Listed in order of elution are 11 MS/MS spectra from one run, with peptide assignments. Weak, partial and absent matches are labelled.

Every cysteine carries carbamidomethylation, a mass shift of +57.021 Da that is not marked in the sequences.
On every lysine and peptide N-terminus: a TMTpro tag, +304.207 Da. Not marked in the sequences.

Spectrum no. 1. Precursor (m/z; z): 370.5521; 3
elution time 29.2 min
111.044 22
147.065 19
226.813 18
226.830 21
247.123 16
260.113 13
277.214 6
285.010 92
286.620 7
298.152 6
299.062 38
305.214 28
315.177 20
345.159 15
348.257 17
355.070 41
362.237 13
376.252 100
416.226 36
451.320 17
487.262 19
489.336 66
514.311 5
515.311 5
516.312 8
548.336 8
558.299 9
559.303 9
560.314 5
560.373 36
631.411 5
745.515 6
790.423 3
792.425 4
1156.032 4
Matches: not identified
Neutral mass: 1108.634 Da

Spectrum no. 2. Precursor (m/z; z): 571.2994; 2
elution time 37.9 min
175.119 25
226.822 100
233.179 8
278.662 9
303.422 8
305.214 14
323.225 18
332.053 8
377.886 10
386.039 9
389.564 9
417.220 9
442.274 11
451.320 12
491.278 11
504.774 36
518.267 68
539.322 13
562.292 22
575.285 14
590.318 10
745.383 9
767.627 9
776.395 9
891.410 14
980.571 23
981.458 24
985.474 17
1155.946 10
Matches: not identified
Neutral mass: 1140.584 Da

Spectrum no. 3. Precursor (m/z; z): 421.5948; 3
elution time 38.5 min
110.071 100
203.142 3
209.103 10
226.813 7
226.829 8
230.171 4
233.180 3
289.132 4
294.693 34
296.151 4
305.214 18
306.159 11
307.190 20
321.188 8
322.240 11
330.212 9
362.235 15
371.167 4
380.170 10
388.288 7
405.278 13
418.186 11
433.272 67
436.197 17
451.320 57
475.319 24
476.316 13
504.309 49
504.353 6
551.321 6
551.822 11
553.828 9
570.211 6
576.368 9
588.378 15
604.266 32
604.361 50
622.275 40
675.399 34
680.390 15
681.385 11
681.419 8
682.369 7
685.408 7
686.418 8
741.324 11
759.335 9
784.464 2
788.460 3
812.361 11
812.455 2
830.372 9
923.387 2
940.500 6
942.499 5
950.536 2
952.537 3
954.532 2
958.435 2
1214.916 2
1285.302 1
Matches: unknown
Neutral mass: 1261.763 Da

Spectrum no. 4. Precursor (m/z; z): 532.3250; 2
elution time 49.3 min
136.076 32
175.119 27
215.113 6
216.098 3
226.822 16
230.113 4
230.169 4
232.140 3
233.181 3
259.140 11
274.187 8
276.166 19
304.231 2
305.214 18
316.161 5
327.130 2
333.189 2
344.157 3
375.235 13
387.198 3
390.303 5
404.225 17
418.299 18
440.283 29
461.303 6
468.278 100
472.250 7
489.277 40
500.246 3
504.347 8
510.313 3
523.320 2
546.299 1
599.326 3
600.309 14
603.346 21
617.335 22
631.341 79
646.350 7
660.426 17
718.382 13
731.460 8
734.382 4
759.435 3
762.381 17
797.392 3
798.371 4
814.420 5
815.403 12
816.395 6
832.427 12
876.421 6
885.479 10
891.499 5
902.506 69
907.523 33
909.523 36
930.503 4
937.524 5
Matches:
1. LIEATGR 70%
Neutral mass: 1062.635 Da
Explained peaks:
136.076 32 = none
175.119 27 = y1+
215.113 6 = y2-NH3+
216.098 3 = none
226.822 16 = none
230.113 4 = none
230.169 4 = none
232.140 3 = y2+
233.181 3 = none
259.140 11 = none
274.187 8 = none
276.166 19 = none
304.231 2 = none
305.214 18 = whole tag
316.161 5 = y3-NH3+
327.130 2 = none
333.189 2 = y3+
344.157 3 = none
375.235 13 = none
387.198 3 = y4-NH3+
390.303 5 = a1+
404.225 17 = y4+
418.299 18 = b1+
440.283 29 = none
461.303 6 = none
468.278 100 = none
472.250 7 = none
489.277 40 = none
500.246 3 = none
504.347 8 = none
510.313 3 = none
523.320 2 = precursor-H2O++
546.299 1 = none
599.326 3 = none
600.309 14 = none
603.346 21 = none
617.335 22 = none
631.341 79 = none
646.350 7 = y6+
660.426 17 = b3+
718.382 13 = none
731.460 8 = b4+
734.382 4 = none
759.435 3 = none
762.381 17 = none
797.392 3 = none
798.371 4 = none
814.420 5 = none
815.403 12 = none
816.395 6 = none
832.427 12 = none
876.421 6 = none
885.479 10 = none
891.499 5 = none
902.506 69 = none
907.523 33 = none
909.523 36 = none
930.503 4 = none
937.524 5 = none
Likely interfering peptide: YYMNTQNVTR [z=3] - y2+ 276.166, y3+ 375.235, y4+ 489.277, y5+ 617.335, b2+ 631.341, y6+ 718.382, b3+ 762.381, y7+ 832.427, b4+ 876.421

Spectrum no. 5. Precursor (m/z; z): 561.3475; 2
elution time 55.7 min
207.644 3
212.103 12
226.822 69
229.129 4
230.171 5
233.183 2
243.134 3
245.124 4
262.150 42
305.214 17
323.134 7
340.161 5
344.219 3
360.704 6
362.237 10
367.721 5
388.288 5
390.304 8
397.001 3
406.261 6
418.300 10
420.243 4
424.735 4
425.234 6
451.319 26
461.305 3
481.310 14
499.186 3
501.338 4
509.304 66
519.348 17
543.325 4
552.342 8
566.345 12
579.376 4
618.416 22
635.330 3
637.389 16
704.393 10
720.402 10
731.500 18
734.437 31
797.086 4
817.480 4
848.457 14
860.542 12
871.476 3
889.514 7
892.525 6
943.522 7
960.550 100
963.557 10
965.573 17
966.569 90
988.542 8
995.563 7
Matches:
1. ITVIESR 70%
Neutral mass: 1120.680 Da
Explained peaks:
207.644 3 = none
212.103 12 = none
226.822 69 = none
229.129 4 = none
230.171 5 = none
233.183 2 = none
243.134 3 = none
245.124 4 = y2-NH3+
262.150 42 = y2+
305.214 17 = whole tag
323.134 7 = none
340.161 5 = none
344.219 3 = none
360.704 6 = none
362.237 10 = none
367.721 5 = none
388.288 5 = none
390.304 8 = a1+
397.001 3 = none
406.261 6 = none
418.300 10 = b1+
420.243 4 = none
424.735 4 = none
425.234 6 = none
451.319 26 = none
461.305 3 = none
481.310 14 = none
499.186 3 = none
501.338 4 = b2-H2O+
509.304 66 = none
519.348 17 = b2+
543.325 4 = none
552.342 8 = precursor-H2O++
566.345 12 = none
579.376 4 = none
618.416 22 = b3+
635.330 3 = none
637.389 16 = none
704.393 10 = y6+
720.402 10 = none
731.500 18 = b4+
734.437 31 = none
797.086 4 = none
817.480 4 = none
848.457 14 = none
860.542 12 = b5+
871.476 3 = none
889.514 7 = none
892.525 6 = none
943.522 7 = none
960.550 100 = none
963.557 10 = none
965.573 17 = none
966.569 90 = none
988.542 8 = none
995.563 7 = none

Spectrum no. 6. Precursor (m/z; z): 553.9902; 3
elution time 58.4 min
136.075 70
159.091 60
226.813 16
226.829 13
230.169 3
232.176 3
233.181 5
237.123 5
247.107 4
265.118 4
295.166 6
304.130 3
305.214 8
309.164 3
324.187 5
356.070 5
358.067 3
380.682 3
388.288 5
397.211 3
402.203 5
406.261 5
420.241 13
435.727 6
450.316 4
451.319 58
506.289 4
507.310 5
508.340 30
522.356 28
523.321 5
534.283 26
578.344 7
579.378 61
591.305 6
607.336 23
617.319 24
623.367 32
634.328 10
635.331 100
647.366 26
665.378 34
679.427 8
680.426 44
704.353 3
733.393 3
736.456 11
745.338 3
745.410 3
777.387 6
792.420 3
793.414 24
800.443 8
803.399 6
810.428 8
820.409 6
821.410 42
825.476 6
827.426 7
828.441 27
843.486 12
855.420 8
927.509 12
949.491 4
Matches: unassigned
Neutral mass: 1658.949 Da

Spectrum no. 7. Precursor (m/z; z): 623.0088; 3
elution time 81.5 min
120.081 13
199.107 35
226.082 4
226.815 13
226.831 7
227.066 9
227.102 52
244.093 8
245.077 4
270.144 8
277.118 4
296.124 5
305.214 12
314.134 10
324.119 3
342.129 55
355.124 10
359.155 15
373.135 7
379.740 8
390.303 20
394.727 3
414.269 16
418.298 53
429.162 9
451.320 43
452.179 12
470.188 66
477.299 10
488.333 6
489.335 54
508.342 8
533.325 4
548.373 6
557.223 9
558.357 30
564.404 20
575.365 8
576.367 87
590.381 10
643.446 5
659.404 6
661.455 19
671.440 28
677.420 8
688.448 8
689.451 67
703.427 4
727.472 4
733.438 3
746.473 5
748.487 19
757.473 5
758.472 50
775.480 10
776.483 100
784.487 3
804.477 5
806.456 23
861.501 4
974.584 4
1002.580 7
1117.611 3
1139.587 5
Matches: no reliable match
Neutral mass: 1866.005 Da

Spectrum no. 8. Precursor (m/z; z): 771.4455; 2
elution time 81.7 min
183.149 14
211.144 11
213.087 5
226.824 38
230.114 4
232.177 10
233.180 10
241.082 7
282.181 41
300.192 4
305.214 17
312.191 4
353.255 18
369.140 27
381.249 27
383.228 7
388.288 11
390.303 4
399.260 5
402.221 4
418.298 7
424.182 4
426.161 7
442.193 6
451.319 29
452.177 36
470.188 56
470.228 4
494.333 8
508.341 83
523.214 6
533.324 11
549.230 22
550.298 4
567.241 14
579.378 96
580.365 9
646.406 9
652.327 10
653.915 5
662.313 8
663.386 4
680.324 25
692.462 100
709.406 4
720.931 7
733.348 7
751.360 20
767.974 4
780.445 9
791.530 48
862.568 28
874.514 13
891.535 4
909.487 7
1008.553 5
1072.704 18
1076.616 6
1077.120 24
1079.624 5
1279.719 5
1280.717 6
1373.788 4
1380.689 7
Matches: unidentified
Neutral mass: 1540.876 Da
Several fragments fit a peptide of similar m/z: IDLLDKVEAEEK [z=3] - y1+ 451.319, b2+ 533.324, y2+ 580.365, b3+ 646.406, y3+ 709.406, y4+ 780.445, y5+ 909.487, y6+ 1008.553

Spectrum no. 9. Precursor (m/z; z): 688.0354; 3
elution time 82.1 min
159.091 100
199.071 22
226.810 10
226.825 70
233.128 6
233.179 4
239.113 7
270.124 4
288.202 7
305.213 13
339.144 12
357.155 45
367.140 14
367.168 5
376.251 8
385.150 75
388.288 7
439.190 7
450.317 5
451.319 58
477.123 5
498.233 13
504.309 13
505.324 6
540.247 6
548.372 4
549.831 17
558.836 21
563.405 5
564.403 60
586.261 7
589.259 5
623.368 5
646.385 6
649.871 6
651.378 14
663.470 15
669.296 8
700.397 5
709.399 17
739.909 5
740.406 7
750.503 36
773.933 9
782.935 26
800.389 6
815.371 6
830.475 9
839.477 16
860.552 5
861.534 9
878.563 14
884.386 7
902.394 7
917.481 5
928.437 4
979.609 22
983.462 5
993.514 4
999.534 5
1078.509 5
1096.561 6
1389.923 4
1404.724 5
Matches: unidentified
Neutral mass: 2061.084 Da

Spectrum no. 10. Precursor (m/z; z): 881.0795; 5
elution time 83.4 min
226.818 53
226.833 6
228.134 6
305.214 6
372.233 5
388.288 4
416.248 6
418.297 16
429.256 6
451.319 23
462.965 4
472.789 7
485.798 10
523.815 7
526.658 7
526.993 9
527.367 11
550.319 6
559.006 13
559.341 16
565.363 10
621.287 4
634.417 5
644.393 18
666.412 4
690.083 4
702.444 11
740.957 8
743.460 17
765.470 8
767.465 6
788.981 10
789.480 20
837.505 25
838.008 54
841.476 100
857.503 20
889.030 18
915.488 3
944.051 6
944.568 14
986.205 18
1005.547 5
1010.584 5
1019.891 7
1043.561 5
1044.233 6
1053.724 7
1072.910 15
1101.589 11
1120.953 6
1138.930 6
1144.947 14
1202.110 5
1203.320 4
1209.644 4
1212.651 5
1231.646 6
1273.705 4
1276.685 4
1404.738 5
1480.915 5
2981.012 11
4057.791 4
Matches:
1. LPEVNLESSATPTGREPDFGIEEVVIRPTPVTTNK 90%
Explained intensity: 25%
Cleavages seen: 14 of 34
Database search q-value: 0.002
Neutral mass: 4400.361 Da
Stretches of unproven order: P2-E3, L6-E7, P12-I21, E22-V24, V25-V31
Explained peaks:
226.818 53 = none
226.833 6 = none
228.134 6 = none
305.214 6 = whole tag
372.233 5 = none
388.288 4 = none
416.248 6 = none
418.297 16 = b1+
429.256 6 = none
451.319 23 = y1+
462.965 4 = none
472.789 7 = none
485.798 10 = none
523.815 7 = y7-H2O++
526.658 7 = none
526.993 9 = none
527.367 11 = none
550.319 6 = none
559.006 13 = none
559.341 16 = none
565.363 10 = y2+
621.287 4 = none
634.417 5 = none
644.393 18 = b3+
666.412 4 = y3+
690.083 4 = none
702.444 11 = none
740.957 8 = none
743.460 17 = b4+
765.470 8 = y11++
767.465 6 = y4+
788.981 10 = none
789.480 20 = none
837.505 25 = none
838.008 54 = none
841.476 100 = none
857.503 20 = b5+
889.030 18 = none
915.488 3 = none
944.051 6 = y14++
944.568 14 = none
986.205 18 = y24+++
1005.547 5 = none
1010.584 5 = none
1019.891 7 = y25+++
1043.561 5 = y26+++
1044.233 6 = none
1053.724 7 = none
1072.910 15 = none
1101.589 11 = y28+++
1120.953 6 = none
1138.930 6 = none
1144.947 14 = none
1202.110 5 = none
1203.320 4 = none
1209.644 4 = none
1212.651 5 = none
1231.646 6 = none
1273.705 4 = b9+
1276.685 4 = none
1404.738 5 = none
1480.915 5 = none
2981.012 11 = none
4057.791 4 = none

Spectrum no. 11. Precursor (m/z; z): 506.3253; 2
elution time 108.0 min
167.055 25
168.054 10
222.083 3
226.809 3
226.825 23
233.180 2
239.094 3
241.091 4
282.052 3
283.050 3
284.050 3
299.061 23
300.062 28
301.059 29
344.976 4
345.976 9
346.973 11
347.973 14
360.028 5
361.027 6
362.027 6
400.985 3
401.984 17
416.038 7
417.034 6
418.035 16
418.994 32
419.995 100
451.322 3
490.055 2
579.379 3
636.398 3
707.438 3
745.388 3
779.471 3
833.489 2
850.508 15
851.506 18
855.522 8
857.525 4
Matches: unassigned
Neutral mass: 1010.636 Da

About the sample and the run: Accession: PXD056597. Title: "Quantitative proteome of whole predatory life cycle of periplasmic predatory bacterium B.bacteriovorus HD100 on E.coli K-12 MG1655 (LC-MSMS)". The sample was prepared from Bdellovibrio bacteriovorus HD100. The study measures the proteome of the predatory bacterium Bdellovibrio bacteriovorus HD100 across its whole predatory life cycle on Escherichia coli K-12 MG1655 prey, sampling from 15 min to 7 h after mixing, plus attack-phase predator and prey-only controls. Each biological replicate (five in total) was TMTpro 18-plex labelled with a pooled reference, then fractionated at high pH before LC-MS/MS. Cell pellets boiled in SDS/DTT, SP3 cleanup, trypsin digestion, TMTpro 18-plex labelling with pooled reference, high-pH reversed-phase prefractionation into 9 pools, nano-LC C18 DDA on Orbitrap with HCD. Recorded for this sample: strain: HD100 and K-12 MG1655; material: cell pellet; genotype: wild type; medium: Ca/HEPES buffer. Proteolytic enzyme: trypsin. Acquisition instrument: Orbitrap Fusion Lumos.